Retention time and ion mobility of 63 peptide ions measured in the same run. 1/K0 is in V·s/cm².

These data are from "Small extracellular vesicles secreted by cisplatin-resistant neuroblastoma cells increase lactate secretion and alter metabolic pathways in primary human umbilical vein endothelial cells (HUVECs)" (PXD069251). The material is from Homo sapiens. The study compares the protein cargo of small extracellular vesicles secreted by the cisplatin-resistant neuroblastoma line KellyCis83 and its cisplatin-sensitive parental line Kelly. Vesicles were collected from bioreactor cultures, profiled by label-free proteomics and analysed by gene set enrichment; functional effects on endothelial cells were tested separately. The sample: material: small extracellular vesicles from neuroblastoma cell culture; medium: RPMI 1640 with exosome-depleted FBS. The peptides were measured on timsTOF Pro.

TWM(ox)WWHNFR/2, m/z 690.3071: 36.5 min, 1/K0 0.980
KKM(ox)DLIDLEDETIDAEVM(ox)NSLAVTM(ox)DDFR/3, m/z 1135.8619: 53.4 min, 1/K0 1.087
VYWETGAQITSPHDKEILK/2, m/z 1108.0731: 28.2 min, 1/K0 1.308
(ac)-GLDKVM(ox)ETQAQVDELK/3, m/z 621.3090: 20.9 min, 1/K0 0.859
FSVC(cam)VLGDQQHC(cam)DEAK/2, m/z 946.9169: 25.1 min, 1/K0 1.186
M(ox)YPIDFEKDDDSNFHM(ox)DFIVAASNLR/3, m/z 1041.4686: 42.9 min, 1/K0 1.087
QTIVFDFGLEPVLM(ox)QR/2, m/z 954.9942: 52.8 min, 1/K0 1.153
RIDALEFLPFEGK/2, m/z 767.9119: 45.2 min, 1/K0 1.037
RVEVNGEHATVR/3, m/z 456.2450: 9.3 min, 1/K0 0.787
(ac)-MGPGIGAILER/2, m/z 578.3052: 32.5 min, 1/K0 0.898
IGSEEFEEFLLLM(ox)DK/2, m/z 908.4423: 50.6 min, 1/K0 1.126
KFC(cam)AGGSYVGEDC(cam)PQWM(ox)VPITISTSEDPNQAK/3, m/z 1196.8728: 40.2 min, 1/K0 1.087
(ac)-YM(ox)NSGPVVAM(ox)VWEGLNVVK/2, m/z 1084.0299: 55.1 min, 1/K0 1.241
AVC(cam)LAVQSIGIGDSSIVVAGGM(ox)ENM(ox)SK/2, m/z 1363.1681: 43.5 min, 1/K0 1.315
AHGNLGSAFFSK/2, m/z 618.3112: 22.0 min, 1/K0 0.931
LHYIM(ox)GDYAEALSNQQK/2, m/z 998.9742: 26.3 min, 1/K0 1.161
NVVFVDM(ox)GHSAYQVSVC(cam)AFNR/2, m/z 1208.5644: 35.7 min, 1/K0 1.283
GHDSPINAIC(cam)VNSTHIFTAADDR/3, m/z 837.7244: 34.6 min, 1/K0 1.039
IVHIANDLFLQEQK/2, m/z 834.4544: 33.0 min, 1/K0 1.075
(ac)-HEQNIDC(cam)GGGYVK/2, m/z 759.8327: 16.2 min, 1/K0 1.005
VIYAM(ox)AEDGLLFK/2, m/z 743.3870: 39.3 min, 1/K0 1.056
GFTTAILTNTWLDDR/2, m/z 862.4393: 48.7 min, 1/K0 1.120
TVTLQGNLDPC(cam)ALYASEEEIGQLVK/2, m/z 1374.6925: 54.0 min, 1/K0 1.375
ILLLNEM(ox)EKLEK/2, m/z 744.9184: 27.9 min, 1/K0 1.098
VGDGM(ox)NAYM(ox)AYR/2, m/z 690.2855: 15.2 min, 1/K0 0.961
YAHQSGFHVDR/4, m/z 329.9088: 9.9 min, 1/K0 0.716
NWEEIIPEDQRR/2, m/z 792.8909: 28.1 min, 1/K0 1.040
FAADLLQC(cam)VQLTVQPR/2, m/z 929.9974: 48.0 min, 1/K0 1.143
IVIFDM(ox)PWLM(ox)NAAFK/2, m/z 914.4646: 52.0 min, 1/K0 1.126
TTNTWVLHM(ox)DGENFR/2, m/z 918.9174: 26.2 min, 1/K0 1.102
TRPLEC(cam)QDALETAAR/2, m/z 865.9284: 19.2 min, 1/K0 1.080
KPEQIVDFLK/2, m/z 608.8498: 30.6 min, 1/K0 0.967
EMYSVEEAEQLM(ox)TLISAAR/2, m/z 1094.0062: 51.1 min, 1/K0 1.221
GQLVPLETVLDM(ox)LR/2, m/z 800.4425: 54.9 min, 1/K0 1.066
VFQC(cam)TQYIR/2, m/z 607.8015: 22.2 min, 1/K0 0.922
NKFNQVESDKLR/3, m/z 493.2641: 11.7 min, 1/K0 0.811
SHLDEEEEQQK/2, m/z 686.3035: 9.0 min, 1/K0 0.954
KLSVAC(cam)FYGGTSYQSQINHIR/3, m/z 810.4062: 30.6 min, 1/K0 1.069
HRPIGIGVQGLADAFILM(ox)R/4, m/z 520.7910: 42.8 min, 1/K0 0.859
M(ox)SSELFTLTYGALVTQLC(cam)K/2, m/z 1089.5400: 55.7 min, 1/K0 1.356
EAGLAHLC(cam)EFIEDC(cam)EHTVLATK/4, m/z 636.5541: 47.8 min, 1/K0 0.927
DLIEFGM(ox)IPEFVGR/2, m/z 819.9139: 52.4 min, 1/K0 1.072
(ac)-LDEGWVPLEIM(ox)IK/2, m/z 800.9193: 55.1 min, 1/K0 1.047
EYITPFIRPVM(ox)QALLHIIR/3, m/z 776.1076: 55.3 min, 1/K0 1.017
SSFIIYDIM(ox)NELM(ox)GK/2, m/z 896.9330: 50.2 min, 1/K0 1.118
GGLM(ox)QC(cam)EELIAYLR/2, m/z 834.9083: 43.3 min, 1/K0 1.085
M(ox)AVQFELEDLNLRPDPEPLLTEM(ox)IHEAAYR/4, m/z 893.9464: 48.4 min, 1/K0 1.139
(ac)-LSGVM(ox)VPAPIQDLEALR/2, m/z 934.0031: 54.4 min, 1/K0 1.130
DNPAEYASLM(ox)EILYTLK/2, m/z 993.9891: 56.8 min, 1/K0 1.244
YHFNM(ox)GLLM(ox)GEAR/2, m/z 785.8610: 24.8 min, 1/K0 1.033
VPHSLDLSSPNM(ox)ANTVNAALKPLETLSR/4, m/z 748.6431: 41.3 min, 1/K0 1.004
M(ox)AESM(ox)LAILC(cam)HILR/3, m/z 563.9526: 42.8 min, 1/K0 0.849
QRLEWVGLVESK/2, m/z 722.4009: 32.1 min, 1/K0 0.992
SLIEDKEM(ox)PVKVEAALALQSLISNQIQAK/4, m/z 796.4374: 49.0 min, 1/K0 1.062
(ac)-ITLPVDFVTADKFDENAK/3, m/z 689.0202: 49.2 min, 1/K0 1.001
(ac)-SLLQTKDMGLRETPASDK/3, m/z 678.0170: 45.7 min, 1/K0 0.943
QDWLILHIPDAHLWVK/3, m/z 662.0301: 50.0 min, 1/K0 0.913
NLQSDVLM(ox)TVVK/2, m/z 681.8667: 36.6 min, 1/K0 0.980
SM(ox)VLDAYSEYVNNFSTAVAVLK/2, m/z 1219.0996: 55.9 min, 1/K0 1.326
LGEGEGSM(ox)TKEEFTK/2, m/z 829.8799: 13.2 min, 1/K0 1.108
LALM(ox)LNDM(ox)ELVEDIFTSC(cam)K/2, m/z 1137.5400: 55.1 min, 1/K0 1.246
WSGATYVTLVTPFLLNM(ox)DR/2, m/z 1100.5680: 57.3 min, 1/K0 1.225
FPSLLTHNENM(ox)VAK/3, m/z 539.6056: 24.9 min, 1/K0 0.802